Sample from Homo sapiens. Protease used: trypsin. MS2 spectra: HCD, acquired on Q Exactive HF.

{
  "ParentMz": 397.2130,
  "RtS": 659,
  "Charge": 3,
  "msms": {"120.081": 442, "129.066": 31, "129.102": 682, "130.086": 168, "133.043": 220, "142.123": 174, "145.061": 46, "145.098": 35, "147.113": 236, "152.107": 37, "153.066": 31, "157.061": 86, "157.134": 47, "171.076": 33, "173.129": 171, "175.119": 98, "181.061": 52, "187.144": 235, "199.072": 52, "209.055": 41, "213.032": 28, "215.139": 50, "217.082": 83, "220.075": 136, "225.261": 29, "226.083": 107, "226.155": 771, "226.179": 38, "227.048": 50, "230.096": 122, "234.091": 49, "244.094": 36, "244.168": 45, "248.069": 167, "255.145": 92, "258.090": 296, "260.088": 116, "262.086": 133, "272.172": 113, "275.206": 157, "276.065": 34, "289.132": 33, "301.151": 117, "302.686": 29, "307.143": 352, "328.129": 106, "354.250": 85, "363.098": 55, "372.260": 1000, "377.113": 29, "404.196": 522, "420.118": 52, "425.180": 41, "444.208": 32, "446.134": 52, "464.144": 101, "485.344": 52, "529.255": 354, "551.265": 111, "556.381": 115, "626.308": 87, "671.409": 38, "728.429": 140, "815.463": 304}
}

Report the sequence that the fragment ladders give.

The precursor's neutral mass is 1188.617 Da, given m/z 397.2130 and charge 3+.

y ladder as read from the C-terminus, with water plus a proton (19.018) as the base:
y1 147.113: +128.095 = K
y2 275.206: +128.093 = K
y3 372.260: +97.054 = P
y4 485.344: +113.084 = L/I
y5 556.381: +71.037 = A
y6 671.409: +115.028 = D
y7 728.429: +57.020 = G
y8 815.463: +87.034 = S
Subtracting the last y ion from MH+: 374.16 = a gap of unknown composition

Combined: [374.16 Da]SGDALPKK. These steps give only the mass of each gap. Each L may be isoleucine.

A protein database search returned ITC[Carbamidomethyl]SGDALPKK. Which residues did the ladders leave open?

374.16: ITC[Carbamidomethyl], 374.162 by calculation
The peptide's calculated mass is 1188.617 Da.

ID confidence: very high
Assignments: y1-H2O = 129.102; y1-NH3 = 130.086; imm. C(cam) = 133.043; y1 = 147.113; a2 = 187.144; b2 = 215.139; GDA internal = 244.094; SGD internal = 260.088; y2 = 275.206; y3-H2O = 354.250; y3 = 372.260; C[Carbamidomethyl]SGD internal = 420.118; y4 = 485.344; y5 = 556.381; y6 = 671.409; y7 = 728.429; y8 = 815.463
Probably mixed in: SC[Carbamidomethyl]DTPPPC[Carbamidomethyl]PR, 3+, precursor 396.17. Ions: y1 = 175.119; b2 = 248.069; y2 = 272.172; b3 = 363.098; b4 = 464.144; y4 = 529.255; y5 = 626.308